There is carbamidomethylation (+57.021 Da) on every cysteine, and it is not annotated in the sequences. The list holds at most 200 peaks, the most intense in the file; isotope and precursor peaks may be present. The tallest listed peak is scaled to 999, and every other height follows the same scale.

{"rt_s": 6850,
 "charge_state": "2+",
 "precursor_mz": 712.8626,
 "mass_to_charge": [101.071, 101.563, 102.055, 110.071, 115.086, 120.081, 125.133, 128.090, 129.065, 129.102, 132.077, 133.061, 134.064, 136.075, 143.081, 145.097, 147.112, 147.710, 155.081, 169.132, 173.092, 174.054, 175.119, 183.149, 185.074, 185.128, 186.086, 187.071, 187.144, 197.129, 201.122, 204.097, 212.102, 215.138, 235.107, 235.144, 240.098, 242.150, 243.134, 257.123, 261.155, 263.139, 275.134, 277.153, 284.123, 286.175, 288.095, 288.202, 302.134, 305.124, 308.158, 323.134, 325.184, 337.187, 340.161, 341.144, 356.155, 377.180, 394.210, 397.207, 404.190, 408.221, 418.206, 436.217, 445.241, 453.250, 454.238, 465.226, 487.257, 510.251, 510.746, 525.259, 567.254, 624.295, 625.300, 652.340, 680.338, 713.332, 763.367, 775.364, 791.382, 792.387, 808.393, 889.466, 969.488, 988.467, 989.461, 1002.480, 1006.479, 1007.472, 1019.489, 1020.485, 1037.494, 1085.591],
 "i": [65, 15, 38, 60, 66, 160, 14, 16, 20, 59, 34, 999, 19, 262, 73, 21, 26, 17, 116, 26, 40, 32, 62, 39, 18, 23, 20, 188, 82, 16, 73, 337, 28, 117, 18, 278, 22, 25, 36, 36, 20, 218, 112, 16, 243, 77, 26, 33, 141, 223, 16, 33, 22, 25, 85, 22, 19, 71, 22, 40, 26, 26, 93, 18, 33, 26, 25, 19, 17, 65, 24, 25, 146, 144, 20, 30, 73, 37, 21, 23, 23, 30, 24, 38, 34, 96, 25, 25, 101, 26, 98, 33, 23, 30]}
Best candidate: YVNW[+3.9949]IQQTIAAN
Posterior probability: 90%
Could also be: none
Mods: oxidation to kynurenine on W4
Elemental formula: C64H97N17O20
Monoisotopic mass: 1423.7096 Da
Precursor error: +0.7 ppm
Bond coverage: 9 of 11
Residues the ladder does not order: Y1-V2, Q7-T8
Annotated peaks: 101.07 = imm Q, 115.09 = int AA-CO, 133.06 = y1, 134.06 = y1 M+1, 136.08 = imm Y, 143.08 = int AA, 185.13 = int IA, 186.09 = y2-H2O, 187.07 = y2-NH3, 187.14 = int TI-CO, 197.13 = int TI-H2O, 204.10 = y2, 215.14 = int TI, 235.14 = a2, 242.15 = int IQ, 257.12 = y3-H2O, 263.14 = b2, 275.13 = y3, 286.18 = int TIA, 305.12 = int NW[+3.9949], 377.18 = b3, 404.19 = int VNW[+3.9949], 418.21 = int NW[+3.9949]I, 567.25 = b4, 652.34 = a5, 680.34 = b5, 808.39 = b6, 1019.49 = b8-H2O, 1020.49 = b8-H2O M+1, 1037.49 = b8

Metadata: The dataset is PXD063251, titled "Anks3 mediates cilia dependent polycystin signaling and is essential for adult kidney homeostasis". Species: Mus musculus. Conditions of this sample: strain: Pkd1 flox/flox; Pax8rtTA; TetOCre; material: primary kidney cell culture; extract: anti-Anks3 immunoprecipitate, 75 kDa gel band. Proteins were digested with trypsin. Which instrument? Q Exactive Plus.